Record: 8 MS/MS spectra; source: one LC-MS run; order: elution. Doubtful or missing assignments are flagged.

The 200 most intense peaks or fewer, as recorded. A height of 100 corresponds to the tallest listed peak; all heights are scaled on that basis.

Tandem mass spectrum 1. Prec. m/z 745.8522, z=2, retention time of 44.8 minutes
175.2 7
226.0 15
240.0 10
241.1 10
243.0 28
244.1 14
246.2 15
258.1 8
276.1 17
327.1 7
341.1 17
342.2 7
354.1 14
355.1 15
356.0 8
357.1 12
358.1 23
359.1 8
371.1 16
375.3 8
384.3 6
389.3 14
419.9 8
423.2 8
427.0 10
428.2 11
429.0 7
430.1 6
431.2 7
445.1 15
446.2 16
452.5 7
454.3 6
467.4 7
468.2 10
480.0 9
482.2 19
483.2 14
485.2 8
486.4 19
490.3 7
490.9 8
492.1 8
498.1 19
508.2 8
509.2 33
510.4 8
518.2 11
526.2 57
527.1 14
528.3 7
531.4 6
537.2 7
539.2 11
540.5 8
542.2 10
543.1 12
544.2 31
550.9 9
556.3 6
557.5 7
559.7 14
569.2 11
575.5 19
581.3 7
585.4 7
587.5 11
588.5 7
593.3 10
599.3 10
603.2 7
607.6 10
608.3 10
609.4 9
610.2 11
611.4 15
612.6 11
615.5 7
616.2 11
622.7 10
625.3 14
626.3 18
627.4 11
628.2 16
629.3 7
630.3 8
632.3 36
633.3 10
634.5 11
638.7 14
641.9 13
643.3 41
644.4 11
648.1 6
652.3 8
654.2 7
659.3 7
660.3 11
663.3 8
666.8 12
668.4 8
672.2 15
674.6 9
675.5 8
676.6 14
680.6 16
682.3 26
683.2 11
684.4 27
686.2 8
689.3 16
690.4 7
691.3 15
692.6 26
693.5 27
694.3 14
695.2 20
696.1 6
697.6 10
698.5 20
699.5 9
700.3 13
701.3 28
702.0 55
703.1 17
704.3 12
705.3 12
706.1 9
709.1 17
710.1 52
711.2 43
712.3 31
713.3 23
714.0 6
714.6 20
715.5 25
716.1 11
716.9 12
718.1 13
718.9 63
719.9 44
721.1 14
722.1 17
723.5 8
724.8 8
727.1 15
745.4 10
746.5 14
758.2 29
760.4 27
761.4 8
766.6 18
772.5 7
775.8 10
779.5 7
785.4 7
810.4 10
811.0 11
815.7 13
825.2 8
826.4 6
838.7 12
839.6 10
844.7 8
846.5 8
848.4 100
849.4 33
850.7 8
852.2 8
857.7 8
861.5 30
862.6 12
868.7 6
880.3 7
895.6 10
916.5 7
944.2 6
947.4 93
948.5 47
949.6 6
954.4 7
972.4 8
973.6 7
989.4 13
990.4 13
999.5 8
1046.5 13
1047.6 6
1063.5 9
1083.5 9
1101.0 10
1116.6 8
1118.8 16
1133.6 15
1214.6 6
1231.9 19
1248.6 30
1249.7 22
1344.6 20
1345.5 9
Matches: {"NQDSVVN[Deamidated]GTEAEVK": "near certain, 98%"}
Modifications: deamidation on N7
From protein: Striatin (STRN, O43815)
Position in protein: 201-214
Organism: Homo sapiens
Peak identities:
* 848.4 = y(8)
* 947.4 = y(9)
* 526.2 = b(5)-H2O
* 948.5 = y(9) 13C
* 643.3 = b(6)
* 849.4 = y(8) 13C
* 544.2 = b(5)
* 1248.6 = y(12)
* 758.2 = b(7)
* 243.0 = b(2)
* 358.1 = b(3)
* 1249.7 = y(12) 13C
* 1344.6 = b(13)
* 626.3 = b(6)-NH3
* 341.1 = b(3)-NH3
* 446.2 = y(4)
* 226.0 = b(2)-NH3
* 246.2 = y(2)
* 1133.6 = y(11)
* 445.1 = b(4)
* 1046.5 = y(10)
* 428.2 = b(4)-NH3 or y(4)-H2O
* 644.4 = b(6) 13C
* 1345.5 = b(13) 13C
* 375.3 = y(3)
* 359.1 = b(3) 13C
* 916.5 = b(9)
* 659.3 = y(6)-NH3
* 1047.6 = y(10) 13C

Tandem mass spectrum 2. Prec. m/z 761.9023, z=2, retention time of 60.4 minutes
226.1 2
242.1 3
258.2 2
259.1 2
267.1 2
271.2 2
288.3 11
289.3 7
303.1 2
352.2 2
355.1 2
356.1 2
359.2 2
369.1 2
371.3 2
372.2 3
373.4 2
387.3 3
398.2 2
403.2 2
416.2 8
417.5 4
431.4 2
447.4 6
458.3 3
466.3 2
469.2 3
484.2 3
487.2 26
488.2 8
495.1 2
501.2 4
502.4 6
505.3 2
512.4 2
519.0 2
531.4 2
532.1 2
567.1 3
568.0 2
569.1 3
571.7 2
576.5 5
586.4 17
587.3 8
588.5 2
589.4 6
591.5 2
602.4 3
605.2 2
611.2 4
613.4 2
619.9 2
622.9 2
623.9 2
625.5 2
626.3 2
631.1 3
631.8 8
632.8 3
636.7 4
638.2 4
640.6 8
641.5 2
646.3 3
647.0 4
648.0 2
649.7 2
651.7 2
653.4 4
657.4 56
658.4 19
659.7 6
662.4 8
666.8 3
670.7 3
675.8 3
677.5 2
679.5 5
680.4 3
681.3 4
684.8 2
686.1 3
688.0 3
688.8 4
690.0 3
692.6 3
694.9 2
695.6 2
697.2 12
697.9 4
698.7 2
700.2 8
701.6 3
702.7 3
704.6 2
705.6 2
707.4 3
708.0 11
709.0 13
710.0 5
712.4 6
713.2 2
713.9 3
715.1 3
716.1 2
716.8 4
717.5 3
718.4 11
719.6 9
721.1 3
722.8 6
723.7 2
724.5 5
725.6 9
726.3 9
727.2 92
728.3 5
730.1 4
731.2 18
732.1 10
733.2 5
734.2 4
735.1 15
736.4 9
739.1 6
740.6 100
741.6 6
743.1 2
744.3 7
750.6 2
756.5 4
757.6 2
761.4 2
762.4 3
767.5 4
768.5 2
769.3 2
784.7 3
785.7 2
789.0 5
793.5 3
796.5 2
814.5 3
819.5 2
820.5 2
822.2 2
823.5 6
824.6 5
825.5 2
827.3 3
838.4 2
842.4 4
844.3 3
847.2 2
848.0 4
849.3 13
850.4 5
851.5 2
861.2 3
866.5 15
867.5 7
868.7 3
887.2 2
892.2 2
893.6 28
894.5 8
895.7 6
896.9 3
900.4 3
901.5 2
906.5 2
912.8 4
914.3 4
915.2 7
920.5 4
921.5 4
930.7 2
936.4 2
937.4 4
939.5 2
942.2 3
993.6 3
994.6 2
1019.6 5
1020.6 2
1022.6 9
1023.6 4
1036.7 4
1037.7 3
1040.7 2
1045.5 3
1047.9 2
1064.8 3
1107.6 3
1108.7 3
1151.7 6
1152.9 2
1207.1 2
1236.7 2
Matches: {"[Carbamyl]-SLQEEHVAVAQLR": "likely, 70%", "something else": "long shot, 30%"}
Peak identities:
* 657.4 = y(6)
* 893.6 = y(8)
* 487.2 = y(4)
* 658.4 = y(6) 13C
* 586.4 = y(5)
* 866.5 = b(7)
* 697.2 = y(12)^2
* 288.3 = y(2)
* 1022.6 = y(9)
* 488.2 = y(4) 13C
* 640.6 = y(11)^2
* 894.5 = y(8) 13C
* 587.3 = y(5) 13C
* 416.2 = y(3)
* 867.5 = b(7) 13C
* 1151.7 = y(10)
* 1019.6 = b(9)-NH3
* 1023.6 = y(9) 13C
* 501.2 = b(4)
* 937.4 = b(8)
* 767.5 = b(6)
* 372.2 = b(3)
* 1107.6 = b(10)
* 484.2 = b(4)-NH3
* 1020.6 = b(9)-NH3 13C
* 613.4 = b(5)-NH3
* 768.5 = b(6) 13C
* 1152.9 = y(10) 13C

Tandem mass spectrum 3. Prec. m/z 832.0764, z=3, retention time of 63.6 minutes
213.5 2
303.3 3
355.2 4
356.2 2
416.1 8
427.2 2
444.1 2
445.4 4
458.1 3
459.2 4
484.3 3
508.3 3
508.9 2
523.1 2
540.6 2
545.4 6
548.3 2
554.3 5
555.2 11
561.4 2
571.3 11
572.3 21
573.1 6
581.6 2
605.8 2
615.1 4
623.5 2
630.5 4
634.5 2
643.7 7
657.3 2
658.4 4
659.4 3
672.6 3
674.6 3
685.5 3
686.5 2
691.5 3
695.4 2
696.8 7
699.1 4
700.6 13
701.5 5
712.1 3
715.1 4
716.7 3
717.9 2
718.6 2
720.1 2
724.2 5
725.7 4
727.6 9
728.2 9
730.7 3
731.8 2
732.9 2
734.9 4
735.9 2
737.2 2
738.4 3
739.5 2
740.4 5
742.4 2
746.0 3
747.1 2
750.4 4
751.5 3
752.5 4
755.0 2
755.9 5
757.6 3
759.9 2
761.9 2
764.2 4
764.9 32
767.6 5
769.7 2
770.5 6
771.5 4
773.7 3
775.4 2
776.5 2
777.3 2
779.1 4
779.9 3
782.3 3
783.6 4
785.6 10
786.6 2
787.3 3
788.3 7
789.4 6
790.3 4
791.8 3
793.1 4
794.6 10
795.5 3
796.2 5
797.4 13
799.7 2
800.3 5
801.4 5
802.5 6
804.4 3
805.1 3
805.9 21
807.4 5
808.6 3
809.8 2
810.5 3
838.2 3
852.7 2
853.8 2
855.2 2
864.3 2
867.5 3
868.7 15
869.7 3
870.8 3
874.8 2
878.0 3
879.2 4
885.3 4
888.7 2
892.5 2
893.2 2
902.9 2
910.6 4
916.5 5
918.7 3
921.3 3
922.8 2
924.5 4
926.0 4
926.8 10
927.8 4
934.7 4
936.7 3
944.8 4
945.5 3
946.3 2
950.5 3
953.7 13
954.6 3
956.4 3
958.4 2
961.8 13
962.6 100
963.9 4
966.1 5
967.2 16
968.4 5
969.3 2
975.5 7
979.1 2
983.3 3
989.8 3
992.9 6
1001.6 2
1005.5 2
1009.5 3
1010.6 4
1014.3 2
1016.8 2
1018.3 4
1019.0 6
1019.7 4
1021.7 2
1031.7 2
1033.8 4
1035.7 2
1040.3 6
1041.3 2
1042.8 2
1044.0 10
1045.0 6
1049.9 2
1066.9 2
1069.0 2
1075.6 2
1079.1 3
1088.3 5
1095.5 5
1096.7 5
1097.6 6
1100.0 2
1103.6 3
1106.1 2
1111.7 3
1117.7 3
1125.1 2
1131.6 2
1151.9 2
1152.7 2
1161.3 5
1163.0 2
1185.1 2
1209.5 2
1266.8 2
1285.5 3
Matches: {"Q[Deamidated]NSQLPAQVQNGPSQEELEIQR": "toss-up, 40%", "QN[Deamidated]SQLPAQVQNGPSQEELEIQR": "long shot, 35%", "QNSQ[Deamidated]LPAQVQNGPSQEELEIQR": "long shot, 15%"}
From protein: Protein enabled homolog (ENAH, Q8N8S7)
Position in protein: 123-144
Organism: Homo sapiens
Peak identities (best match):
* 572.3 = b(5)
* 961.8 = y(17)^2
* 700.6 = y(12)^2
* 555.2 = b(5)-NH3
* 573.1 = b(5) 13C
* 1095.5 = b(10)
* 740.4 = b(7)
* 916.5 = y(7)
* 658.4 = y(5)
* 459.2 = b(4)
* 1209.5 = b(11)
* 1131.6 = y(9)

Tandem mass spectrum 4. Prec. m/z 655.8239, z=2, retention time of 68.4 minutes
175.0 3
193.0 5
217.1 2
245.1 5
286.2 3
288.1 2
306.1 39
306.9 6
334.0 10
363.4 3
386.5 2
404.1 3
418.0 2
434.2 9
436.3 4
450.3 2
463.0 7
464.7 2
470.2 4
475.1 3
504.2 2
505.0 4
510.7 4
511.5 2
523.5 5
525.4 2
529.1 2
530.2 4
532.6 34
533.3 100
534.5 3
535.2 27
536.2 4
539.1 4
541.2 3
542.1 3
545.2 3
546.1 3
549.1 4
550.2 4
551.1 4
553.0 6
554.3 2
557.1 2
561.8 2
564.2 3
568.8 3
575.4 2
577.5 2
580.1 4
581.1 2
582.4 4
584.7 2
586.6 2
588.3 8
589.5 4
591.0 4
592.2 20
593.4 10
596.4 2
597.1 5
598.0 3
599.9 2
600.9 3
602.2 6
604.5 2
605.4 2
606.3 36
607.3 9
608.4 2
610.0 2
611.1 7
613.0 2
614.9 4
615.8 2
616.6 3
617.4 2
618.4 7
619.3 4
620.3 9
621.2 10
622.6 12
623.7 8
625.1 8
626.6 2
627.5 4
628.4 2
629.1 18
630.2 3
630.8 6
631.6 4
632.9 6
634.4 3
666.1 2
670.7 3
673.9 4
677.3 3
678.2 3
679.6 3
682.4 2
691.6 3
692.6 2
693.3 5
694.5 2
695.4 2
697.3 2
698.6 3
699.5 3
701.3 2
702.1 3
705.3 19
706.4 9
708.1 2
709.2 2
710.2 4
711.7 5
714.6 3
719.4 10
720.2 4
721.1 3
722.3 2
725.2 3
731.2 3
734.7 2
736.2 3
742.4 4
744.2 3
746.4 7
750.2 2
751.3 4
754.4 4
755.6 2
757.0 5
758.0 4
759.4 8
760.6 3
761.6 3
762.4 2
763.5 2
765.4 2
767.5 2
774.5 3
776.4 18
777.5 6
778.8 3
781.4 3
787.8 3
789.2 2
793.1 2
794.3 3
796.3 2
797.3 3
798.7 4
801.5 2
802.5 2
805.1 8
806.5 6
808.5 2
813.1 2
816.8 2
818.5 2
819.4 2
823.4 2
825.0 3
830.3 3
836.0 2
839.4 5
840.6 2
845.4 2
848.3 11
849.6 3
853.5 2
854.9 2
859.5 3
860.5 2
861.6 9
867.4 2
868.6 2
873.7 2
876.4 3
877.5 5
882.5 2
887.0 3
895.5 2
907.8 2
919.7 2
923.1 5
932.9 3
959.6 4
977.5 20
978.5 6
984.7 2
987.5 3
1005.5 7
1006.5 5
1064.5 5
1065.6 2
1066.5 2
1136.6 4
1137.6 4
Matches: {"[Carbamidomethyl]-YLEEIATQMR": "very likely, 90%"}
Modifications: carbamidomethylation on the N-terminus
From protein: ATP-dependent 6-phosphofructokinase, platelet type (PFKP, Q01813)
Position in protein: 487-496
Organism: Homo sapiens
Peak identities:
* 306.1 = y(2) or a(2)
* 606.3 = y(5)
* 535.2 = y(4)
* 977.5 = y(8)
* 592.2 = b(4)
* 705.3 = b(5)
* 776.4 = b(6)
* 848.3 = y(7)
* 334.0 = b(2)
* 719.4 = y(6)
* 706.4 = b(5) 13C
* 434.2 = y(3)
* 607.3 = y(5) 13C
* 588.3 = y(5)-H2O
* 1005.5 = b(8)
* 777.5 = b(6) 13C
* 978.5 = y(8) 13C
* 1006.5 = b(8) 13C
* 720.2 = y(6) 13C
* 536.2 = y(4) 13C
* 1136.6 = b(9)
* 564.2 = a(4)

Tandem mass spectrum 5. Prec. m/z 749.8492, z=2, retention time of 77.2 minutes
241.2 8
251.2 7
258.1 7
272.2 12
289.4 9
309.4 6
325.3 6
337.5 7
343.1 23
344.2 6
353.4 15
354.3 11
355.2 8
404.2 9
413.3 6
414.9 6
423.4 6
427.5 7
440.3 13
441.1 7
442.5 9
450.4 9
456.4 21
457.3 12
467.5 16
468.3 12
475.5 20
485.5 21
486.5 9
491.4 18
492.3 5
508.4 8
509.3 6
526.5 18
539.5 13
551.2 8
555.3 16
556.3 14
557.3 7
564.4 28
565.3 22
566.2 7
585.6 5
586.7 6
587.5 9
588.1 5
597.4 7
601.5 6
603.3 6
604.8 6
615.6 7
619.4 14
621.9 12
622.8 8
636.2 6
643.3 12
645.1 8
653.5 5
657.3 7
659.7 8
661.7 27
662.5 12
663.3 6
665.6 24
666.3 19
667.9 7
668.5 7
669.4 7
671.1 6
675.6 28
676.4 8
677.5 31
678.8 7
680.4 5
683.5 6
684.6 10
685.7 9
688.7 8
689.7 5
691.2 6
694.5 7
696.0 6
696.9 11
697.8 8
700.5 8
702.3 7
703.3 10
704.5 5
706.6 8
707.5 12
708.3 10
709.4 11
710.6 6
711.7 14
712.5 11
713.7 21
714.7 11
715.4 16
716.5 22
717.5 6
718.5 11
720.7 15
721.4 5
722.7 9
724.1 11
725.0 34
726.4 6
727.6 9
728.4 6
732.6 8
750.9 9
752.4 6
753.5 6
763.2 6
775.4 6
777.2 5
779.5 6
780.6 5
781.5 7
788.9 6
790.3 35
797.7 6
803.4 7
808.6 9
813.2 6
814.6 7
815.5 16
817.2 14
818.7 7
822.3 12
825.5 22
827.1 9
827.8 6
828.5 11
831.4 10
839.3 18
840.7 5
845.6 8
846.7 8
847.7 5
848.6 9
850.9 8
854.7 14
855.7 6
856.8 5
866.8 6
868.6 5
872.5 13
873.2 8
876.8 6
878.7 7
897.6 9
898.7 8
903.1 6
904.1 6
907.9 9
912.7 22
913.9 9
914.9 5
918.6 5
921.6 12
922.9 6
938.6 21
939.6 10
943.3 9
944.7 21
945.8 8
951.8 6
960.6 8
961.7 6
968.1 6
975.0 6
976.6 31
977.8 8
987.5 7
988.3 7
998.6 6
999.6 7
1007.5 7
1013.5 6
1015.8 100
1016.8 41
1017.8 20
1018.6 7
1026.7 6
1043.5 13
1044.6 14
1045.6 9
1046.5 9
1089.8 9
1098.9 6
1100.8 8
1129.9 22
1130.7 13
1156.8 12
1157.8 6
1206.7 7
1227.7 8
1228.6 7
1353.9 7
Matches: {"[Carbamidomethyl]-VDALMDEINFM[Oxidation]K": "long shot, 35%", "something else": "likely, 65%"}
Peak identities:
* 343.1 = b(3)
* 912.7 = y(7)
* 944.7 = b(8)
* 456.4 = b(4)
* 555.3 = y(4)
* 1043.5 = y(8)
* 1156.8 = y(9)
* 272.2 = b(2)
* 831.4 = b(7)
* 913.9 = y(7) 13C
* 587.5 = b(5)
* 945.8 = b(8) 13C
* 1227.7 = y(10)
* 702.3 = b(6)
* 668.5 = y(5)
* 1228.6 = y(10) 13C
* 1157.8 = y(9) 13C
* 779.5 = y(6)-H2O
* 325.3 = b(3)-H2O

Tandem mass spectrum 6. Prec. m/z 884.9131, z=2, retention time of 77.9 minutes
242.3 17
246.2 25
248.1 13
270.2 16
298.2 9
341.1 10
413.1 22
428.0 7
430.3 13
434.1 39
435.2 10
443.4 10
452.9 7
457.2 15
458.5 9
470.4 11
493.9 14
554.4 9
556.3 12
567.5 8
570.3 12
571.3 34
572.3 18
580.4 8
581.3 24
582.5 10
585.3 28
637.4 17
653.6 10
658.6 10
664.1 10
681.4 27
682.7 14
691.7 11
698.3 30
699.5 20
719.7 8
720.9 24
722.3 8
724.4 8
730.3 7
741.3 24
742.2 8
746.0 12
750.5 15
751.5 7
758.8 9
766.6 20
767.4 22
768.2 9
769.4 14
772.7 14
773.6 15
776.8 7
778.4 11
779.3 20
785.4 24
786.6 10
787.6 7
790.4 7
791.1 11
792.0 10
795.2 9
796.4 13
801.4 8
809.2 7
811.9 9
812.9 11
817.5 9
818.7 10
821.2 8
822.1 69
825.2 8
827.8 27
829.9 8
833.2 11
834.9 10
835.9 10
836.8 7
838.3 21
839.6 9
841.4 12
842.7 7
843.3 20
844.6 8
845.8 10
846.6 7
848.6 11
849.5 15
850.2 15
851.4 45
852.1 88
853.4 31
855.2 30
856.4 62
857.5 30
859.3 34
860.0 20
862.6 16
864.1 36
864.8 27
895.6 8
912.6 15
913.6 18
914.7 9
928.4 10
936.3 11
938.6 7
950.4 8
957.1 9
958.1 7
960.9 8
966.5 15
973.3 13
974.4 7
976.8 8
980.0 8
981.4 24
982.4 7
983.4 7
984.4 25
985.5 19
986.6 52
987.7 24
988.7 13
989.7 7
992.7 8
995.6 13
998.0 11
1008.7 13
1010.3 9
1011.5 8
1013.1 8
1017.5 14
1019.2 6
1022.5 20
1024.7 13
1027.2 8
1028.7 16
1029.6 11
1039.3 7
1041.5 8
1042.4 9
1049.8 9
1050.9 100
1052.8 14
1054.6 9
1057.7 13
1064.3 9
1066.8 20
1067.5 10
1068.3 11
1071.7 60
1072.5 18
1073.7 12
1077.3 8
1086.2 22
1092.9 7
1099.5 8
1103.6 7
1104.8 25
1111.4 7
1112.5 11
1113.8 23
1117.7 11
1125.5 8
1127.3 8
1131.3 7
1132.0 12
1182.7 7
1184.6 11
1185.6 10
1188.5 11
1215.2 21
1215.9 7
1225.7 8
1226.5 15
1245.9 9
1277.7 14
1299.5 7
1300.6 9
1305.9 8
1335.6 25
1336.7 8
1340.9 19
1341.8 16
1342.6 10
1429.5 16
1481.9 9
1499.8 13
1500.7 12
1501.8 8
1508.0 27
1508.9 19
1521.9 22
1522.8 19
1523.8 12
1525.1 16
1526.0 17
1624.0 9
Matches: {"[Carbamidomethyl]-LVAEDLSQDC[Carbamidomethyl]FWTK": "likely, 75%", "something else": "long shot, 25%"}
Peak identities:
* 856.4 = y(6)
* 1071.7 = y(8)
* 434.1 = y(3)
* 698.3 = b(6)
* 857.5 = y(6) 13C
* 585.3 = b(5)
* 1335.6 = b(11)
* 984.4 = y(7)
* 785.4 = b(7)
* 581.3 = y(4)
* 741.3 = y(5)
* 767.4 = b(7)-H2O
* 838.3 = y(6)-H2O
* 985.5 = y(7) 13C
* 1072.5 = y(8) 13C
* 242.3 = a(2)
* 270.2 = b(2)
* 248.1 = y(2)
* 470.4 = b(4)
* 1188.5 = b(10)
* 1184.6 = y(9)
* 786.6 = b(7) 13C
* 435.2 = y(3) 13C
* 1185.6 = y(9) 13C
* 768.2 = b(7)-H2O 13C
* 742.2 = y(5) 13C
* 1336.7 = b(11) 13C
* 1299.5 = y(10)

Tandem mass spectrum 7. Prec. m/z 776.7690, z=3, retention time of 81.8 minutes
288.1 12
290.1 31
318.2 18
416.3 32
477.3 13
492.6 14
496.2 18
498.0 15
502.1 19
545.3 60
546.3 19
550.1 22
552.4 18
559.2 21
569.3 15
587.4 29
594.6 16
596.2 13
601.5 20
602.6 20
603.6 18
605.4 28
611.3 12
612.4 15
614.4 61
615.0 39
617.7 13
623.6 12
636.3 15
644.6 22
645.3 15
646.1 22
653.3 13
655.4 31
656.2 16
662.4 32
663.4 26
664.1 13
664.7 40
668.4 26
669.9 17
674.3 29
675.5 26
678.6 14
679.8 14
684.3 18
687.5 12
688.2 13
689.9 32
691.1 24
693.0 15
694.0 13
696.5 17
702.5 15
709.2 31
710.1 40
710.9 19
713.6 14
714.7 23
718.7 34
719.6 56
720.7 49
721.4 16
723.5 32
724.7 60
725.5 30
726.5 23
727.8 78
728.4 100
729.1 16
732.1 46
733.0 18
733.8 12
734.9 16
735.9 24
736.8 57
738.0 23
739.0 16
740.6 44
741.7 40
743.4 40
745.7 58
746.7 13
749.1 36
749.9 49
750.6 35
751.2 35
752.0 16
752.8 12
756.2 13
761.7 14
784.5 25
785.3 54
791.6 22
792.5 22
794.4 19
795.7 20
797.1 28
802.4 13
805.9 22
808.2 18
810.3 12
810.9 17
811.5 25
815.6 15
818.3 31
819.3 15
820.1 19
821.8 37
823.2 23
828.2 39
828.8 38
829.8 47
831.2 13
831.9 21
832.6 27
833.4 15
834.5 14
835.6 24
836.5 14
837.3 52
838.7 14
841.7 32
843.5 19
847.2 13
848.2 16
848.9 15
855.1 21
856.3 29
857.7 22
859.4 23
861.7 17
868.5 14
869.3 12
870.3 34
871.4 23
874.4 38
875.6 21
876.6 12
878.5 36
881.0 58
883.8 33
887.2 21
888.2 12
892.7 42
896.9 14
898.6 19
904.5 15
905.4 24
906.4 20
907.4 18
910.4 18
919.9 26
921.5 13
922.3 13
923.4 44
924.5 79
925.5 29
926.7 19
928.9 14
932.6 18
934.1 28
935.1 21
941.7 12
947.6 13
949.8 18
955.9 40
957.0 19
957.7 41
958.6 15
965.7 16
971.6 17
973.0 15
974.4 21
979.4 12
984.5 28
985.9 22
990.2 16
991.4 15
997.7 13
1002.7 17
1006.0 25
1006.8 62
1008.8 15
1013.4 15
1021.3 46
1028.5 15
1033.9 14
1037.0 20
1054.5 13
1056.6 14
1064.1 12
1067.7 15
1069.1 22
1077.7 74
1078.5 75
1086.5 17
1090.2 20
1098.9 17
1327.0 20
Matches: {"[Carbamidomethyl]-LFTTVRPLIEVQLSEEQIR": "likely, 70%", "something else": "long shot, 30%"}
Peak identities:
* 727.8 = b(12)^2
* 1077.7 = b(18)^2
* 614.4 = b(10)^2
* 545.3 = y(4)
* 1021.3 = b(17)^2
* 892.7 = b(15)^2
* 955.9 = y(16)^2
* 828.2 = b(14)^2
* 874.4 = y(7)
* 416.3 = y(3)
* 290.1 = a(2)
* 674.3 = y(5)
* 784.5 = b(13)^2
* 550.1 = b(9)^2
* 875.6 = y(7) 13C
* 546.3 = y(4) 13C
* 318.2 = b(2)
* 729.1 = y(12)^2
* 288.1 = y(2)

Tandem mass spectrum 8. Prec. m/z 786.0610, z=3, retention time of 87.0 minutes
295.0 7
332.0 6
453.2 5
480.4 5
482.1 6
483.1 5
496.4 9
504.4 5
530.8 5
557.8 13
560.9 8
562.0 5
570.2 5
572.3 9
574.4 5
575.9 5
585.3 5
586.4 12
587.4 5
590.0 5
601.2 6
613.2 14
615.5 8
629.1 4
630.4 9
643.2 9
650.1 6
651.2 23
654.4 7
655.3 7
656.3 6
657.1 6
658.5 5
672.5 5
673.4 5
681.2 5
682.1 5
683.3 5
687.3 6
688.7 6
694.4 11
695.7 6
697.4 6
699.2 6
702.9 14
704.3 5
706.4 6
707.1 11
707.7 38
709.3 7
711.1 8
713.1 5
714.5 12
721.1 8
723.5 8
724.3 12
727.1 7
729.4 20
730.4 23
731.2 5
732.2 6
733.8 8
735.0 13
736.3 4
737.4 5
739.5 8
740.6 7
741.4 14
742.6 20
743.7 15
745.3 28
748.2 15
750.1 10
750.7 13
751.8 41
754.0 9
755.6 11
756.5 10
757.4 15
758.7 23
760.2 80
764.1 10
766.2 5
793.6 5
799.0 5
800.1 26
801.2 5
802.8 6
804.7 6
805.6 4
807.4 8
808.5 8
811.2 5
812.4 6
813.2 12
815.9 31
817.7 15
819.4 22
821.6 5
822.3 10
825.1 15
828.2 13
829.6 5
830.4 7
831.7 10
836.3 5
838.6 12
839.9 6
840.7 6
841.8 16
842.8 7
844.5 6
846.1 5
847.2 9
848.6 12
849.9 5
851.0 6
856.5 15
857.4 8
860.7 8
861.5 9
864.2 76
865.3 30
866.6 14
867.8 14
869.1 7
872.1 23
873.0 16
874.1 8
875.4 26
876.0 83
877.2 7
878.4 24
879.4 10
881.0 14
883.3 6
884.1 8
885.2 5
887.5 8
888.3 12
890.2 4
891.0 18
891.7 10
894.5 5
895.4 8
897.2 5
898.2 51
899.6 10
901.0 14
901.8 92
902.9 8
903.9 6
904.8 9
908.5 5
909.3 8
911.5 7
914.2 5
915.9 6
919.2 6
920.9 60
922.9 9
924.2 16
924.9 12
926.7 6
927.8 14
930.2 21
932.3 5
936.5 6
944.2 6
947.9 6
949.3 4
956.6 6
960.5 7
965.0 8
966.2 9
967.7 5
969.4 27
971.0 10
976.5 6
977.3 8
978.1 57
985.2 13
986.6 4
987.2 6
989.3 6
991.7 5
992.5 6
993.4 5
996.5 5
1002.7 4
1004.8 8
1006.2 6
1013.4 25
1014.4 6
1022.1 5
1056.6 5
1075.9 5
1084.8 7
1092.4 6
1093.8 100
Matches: {"[Carbamyl]-QC[Carbamidomethyl]ANLQNAIADAEQRGELALK": "toss-up, 60%", "something else": "toss-up, 40%"}
Peak identities:
* 864.2 = y(16)^2 or b(15)^2
* 920.9 = y(17)^2
* 707.7 = y(13)^2
* 800.1 = y(15)^2
* 1013.4 = b(18)^2 or y(19)^2
* 651.2 = y(12)^2
* 557.8 = y(10)^2
* 630.4 = y(6) or b(5)
* 615.5 = y(11)^2
* 332.0 = b(2)
* 1056.6 = b(9)

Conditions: organism=Homo sapiens. Sample details: strain: 38HK (HPV38 E6/E7-transformed keratinocytes); material: nuclear protein extract; extract: tandem affinity purification (IgG then calmodulin). Protein cleavage by trypsin. Peptides were fragmented with CID and the spectra were recorded on LTQ Orbitrap Elite. Expect fragment mass errors of up to 0.5 m/z.